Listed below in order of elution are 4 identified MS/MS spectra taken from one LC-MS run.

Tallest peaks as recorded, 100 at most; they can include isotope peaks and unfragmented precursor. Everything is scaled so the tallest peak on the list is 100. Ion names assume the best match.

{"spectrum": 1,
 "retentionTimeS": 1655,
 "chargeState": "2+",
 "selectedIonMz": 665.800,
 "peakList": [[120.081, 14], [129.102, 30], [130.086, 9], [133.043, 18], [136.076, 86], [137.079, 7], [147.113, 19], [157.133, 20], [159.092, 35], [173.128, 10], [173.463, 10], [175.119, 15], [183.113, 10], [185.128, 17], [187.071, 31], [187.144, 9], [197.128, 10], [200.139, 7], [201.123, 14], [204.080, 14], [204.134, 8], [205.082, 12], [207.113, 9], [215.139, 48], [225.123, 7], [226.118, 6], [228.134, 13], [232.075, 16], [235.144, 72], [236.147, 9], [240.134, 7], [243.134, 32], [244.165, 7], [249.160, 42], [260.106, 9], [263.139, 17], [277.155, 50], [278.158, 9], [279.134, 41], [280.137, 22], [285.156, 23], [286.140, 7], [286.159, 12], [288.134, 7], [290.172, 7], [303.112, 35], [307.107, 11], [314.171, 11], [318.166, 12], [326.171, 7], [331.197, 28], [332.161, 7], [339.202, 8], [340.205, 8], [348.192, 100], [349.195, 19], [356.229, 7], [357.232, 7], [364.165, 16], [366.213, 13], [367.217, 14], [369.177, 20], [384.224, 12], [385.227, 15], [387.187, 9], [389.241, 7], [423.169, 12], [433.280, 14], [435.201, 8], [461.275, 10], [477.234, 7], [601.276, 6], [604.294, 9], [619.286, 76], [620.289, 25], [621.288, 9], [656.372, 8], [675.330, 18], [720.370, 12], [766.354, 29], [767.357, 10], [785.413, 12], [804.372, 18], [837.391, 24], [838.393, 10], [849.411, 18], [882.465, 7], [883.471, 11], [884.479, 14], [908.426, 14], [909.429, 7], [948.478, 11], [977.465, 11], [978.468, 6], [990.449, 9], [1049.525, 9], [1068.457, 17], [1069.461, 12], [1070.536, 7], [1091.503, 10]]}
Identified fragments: y1 = 147.113, y2 = 204.134, y3 = 364.165, y4 = 435.201, y6 = 619.286, y7 = 766.354, y8 = 837.391, y9 = 908.426, y10 = 1068.457, b2 = 263.139, b3 = 423.169, y1-H2O = 129.102, y1-NH3 = 130.086, y6-H2O = 601.276, a2 = 235.144, int. C(+57.02)AA = 303.112, int. FPS = 332.161, immonium F = 120.081, immonium C(cam) = 133.043, immonium Y = 136.076, immonium Y 13C = 137.079, a2 13C = 236.147, y6 13C = 620.289, y6 13C2 = 621.288, y7 13C = 767.357, y8 13C = 838.393, y9 13C = 909.429, y10 13C = 1069.461
Best hit: YVC(+57.02)AAFPSAC(+57.02)GK - almost certain
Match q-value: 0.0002

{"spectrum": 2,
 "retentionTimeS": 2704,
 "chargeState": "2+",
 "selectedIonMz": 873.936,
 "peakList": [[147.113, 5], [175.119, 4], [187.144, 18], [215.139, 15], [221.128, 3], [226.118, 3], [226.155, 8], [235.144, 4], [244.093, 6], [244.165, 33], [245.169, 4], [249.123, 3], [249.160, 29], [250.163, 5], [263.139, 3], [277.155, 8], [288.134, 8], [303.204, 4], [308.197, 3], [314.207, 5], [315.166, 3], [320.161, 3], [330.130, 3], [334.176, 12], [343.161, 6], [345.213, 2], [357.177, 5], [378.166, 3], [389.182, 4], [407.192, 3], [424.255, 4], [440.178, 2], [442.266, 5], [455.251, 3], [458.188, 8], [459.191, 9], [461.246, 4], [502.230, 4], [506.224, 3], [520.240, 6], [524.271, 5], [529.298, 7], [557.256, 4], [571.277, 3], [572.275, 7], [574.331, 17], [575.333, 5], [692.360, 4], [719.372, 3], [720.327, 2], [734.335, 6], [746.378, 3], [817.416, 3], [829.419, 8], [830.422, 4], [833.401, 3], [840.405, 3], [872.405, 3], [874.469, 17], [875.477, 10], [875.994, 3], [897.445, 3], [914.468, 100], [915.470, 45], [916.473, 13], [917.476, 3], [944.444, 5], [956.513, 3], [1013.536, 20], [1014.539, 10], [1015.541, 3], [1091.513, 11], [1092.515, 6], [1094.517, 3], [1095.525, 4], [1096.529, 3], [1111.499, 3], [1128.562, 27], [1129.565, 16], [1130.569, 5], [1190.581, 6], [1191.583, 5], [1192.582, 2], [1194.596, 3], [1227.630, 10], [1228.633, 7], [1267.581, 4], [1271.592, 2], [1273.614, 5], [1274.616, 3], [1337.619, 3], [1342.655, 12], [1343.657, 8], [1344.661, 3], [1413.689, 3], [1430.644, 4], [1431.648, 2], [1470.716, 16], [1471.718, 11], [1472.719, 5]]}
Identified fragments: y1 = 175.119, y5 = 461.246, y6 = 574.331, y8 = 746.378, y9 = 817.416, y10 = 914.468, y11 = 1013.536, y12 = 1128.562, y13 = 1227.630, y14 = 1342.655, y15 = 1413.689, y16 = 1470.716, b2 = 277.155, b3 = 334.176, b5 = 520.240, b7 = 734.335, b8 = 833.401, y10-NH3 = 897.445, b5-H2O = 502.230, a2 = 249.160, int. PAG = 226.118, int. GAD = 244.093, int. DVD = 330.130, int. GADV = 343.161, int. IGAD = 357.177, a2 13C = 250.163, y6 13C = 575.333, y10 13C = 915.470, y10 13C2 = 916.473, y10 13C3 = 917.476, y11 13C = 1014.539, y11 13C2 = 1015.541, y12 13C = 1129.565, y12 13C2 = 1130.569, y13 13C = 1228.633, y14 13C = 1343.657, y14 13C2 = 1344.661, y16 13C = 1471.718, y16 13C2 = 1472.719
Best hit: YIGADVDVPAGDIGTGAR - almost certain
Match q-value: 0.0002
Likely co-fragmented peptide: GTFTM(+15.99)VFDHYSPTPK, 2+, precursor 872.41. Ions: y1 = 147.113, y2 = 244.165, y3 = 345.213, b4 = 407.192, y4 = 442.266, y5 = 529.298, y6 = 692.360, y7 = 829.419, y8 = 944.444, y9 = 1091.513, y10 = 1190.581, y11 = 1337.619

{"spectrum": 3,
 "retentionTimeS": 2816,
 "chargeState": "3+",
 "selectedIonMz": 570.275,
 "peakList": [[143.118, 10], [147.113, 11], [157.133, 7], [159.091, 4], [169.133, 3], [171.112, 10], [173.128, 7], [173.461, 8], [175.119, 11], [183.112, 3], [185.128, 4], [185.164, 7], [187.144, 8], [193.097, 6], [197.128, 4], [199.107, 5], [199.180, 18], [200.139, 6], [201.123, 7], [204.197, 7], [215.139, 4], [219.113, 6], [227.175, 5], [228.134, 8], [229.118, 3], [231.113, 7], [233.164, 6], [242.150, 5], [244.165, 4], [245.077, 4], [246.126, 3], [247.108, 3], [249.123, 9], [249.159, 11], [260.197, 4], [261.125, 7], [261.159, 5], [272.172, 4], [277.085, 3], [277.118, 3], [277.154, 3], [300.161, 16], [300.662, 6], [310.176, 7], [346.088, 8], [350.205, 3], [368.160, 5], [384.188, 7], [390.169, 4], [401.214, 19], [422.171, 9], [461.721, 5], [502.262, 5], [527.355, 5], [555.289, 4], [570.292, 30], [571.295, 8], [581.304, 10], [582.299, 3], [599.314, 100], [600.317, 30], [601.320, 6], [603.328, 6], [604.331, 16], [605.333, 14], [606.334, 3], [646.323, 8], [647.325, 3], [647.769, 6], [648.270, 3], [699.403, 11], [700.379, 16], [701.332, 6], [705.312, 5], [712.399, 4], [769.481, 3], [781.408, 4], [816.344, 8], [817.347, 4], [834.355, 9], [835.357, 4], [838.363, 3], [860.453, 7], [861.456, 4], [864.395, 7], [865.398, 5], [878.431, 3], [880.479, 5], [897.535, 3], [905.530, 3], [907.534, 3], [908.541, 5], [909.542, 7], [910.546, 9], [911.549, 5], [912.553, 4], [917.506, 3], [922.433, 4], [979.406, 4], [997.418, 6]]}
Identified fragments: y1 = 175.119, y3 = 401.214, y4 = 502.262, y5 = 599.314, y5++ = 300.161, y6 = 712.399, b2 = 261.125, b3 = 390.169, b6 = 705.312, b7 = 834.355, b8 = 997.418, y3-NH3 = 384.188, y5-H2O = 581.304, b2-CH4SO = 197.128, b7-H2O = 816.344, b8-H2O = 979.406, y5++ 13C = 300.662, y5 13C = 600.317, y5 13C2 = 601.320, b7-H2O 13C = 817.347, b7 13C = 835.357
Best hit: LM(+15.99)ETVDEYIPTPER - almost certain
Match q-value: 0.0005

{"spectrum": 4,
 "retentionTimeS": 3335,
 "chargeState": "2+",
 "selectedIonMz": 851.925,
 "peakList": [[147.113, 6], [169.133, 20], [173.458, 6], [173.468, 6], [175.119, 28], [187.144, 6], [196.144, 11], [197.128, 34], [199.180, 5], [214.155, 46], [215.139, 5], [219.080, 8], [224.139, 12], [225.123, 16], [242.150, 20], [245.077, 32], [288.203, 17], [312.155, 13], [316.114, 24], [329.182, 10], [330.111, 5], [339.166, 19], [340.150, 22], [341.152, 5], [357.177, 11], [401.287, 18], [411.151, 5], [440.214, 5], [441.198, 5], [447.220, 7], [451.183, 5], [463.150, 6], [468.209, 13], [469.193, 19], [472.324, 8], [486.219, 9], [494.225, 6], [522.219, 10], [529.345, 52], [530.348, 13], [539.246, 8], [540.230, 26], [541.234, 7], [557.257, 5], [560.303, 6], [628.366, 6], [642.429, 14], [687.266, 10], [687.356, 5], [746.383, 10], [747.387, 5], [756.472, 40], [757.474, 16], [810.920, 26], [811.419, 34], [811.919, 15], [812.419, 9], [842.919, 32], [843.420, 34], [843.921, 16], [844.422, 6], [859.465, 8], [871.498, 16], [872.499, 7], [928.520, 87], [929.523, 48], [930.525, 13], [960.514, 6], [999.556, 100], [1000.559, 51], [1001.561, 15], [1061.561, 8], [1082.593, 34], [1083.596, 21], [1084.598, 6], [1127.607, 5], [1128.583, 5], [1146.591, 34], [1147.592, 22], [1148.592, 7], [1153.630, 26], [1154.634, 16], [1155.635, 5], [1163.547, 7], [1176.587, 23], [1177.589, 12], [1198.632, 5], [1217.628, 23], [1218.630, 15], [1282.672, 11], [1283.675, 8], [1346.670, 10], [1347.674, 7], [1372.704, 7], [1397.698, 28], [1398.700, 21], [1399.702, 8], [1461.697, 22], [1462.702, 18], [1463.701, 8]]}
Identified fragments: y1 = 175.119, y2 = 288.203, y3 = 401.287, y4 = 472.324, y5 = 529.345, y6 = 642.429, y7 = 756.472, y8 = 871.498, y9 = 928.520, y10 = 999.556, y11 = 1146.591, y12 = 1217.628, y13 = 1346.670, y14 = 1461.697, b2 = 242.150, b3 = 357.177, b4 = 486.219, b5 = 557.257, y11-CH4SO = 1082.593, y11-H2O = 1128.583, y12-CH4SO = 1153.630, y13-CH4SO = 1282.672, y14-CH4SO = 1397.698, b2-H2O = 224.139, b2-NH3 = 225.123, b3-H2O = 339.166, b3-NH3 = 340.150, b4-H2O = 468.209, b4-NH3 = 469.193, b5-H2O = 539.246, b5-NH3 = 540.230, b6-NH3 = 687.266, a2 = 214.155, a3 = 329.182, p-H2O++ = 842.919, int. AM(+15.99) = 219.080, int. DE = 245.077, int. DEA = 316.114, int. DEAM(+15.99) = 463.150, b3-NH3 13C = 341.152, y5 13C = 530.348, b5-NH3 13C = 541.234, y7 13C = 757.474, p-H2O++ 13C = 843.420, p-H2O++ 13C2 = 843.921, p-H2O++ 13C3 = 844.422, y8 13C = 872.499, y9 13C = 929.523, y9 13C2 = 930.525, y10 13C = 1000.559, y10 13C2 = 1001.561, y11-CH4SO 13C = 1083.596, y11-CH4SO 13C2 = 1084.598, y11 13C = 1147.592, y11 13C2 = 1148.592, y12-CH4SO 13C = 1154.634, y12-CH4SO 13C2 = 1155.635, y12 13C = 1218.630, y13-CH4SO 13C = 1283.675, y13 13C = 1347.674, y14-CH4SO 13C = 1398.700, y14-CH4SO 13C2 = 1399.702, y14 13C = 1462.702, y14 13C2 = 1463.701
Best hit: QLDEAM(+15.99)AGDNIGALLR - almost certain
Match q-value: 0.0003

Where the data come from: The proteins underwent trypsin digestion. Fragmentation was carried out by HCD, with Orbitrap Fusion as the instrument.